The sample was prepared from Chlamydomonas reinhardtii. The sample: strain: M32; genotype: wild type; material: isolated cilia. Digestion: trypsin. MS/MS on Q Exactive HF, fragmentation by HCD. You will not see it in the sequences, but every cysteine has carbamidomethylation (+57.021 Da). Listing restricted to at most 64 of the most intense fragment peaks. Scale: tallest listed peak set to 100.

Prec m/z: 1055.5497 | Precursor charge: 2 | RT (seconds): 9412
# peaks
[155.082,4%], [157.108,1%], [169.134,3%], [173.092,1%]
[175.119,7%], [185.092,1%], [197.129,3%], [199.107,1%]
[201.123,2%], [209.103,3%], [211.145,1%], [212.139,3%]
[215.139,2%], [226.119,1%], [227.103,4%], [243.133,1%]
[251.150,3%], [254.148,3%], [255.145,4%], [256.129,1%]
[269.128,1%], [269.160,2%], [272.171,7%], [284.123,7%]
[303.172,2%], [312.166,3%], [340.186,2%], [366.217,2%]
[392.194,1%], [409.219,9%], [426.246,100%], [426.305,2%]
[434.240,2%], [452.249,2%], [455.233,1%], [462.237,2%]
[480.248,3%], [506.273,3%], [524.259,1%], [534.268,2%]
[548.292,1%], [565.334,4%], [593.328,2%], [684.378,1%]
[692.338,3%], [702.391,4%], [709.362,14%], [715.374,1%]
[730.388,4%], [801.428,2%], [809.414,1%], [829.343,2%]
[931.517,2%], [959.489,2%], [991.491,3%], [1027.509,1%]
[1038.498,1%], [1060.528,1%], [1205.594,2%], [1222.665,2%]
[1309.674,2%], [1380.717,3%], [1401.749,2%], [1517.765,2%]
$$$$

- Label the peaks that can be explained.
  175.119 -> y_1 +R | 272.171 -> y_2 +P | 426.246 -> y_4 +PG | 709.362 -> y_7 +PAD | 1222.665 -> y_12 | 1309.674 -> y_13 +S | 1380.717 -> y_14 +A | 1517.765 -> y_15 +H | 197.129 -> b_2 +PV | 254.148 -> b_3 +G | 480.248 -> b_5 +PE | 593.328 -> b_6 +L | 730.388 -> b_7 +H | 801.428 -> b_8 +A | 959.489 -> b_10 +SA | 1060.528 -> b_11 +T | 1401.749 -> b_14 +LID | 157.108 -> y_1-H2O | 255.145 -> y_2-NH3 | 312.166 -> y_3-NH3 | 409.219 -> y_4-NH3 | 692.338 -> y_7-NH3 | 1205.594 -> y_12-NH3 | 462.237 -> b_5-H2O | 169.134 -> a_2 | 452.249 -> a_5 | 565.334 -> a_6 | 702.391 -> a_7 | 155.082 -> int. GP | 173.092 -> int. AT | 199.107 -> int. PE-CO | 209.103 -> int. HA | 215.139 -> int. TL | 227.103 -> int. PE | 243.133 -> int. EL | 251.150 -> int. LH | 284.123 -> int. GPE | 340.186 -> int. PEL

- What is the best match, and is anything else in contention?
    PVGPELHASATLIDPADPGPR: near certain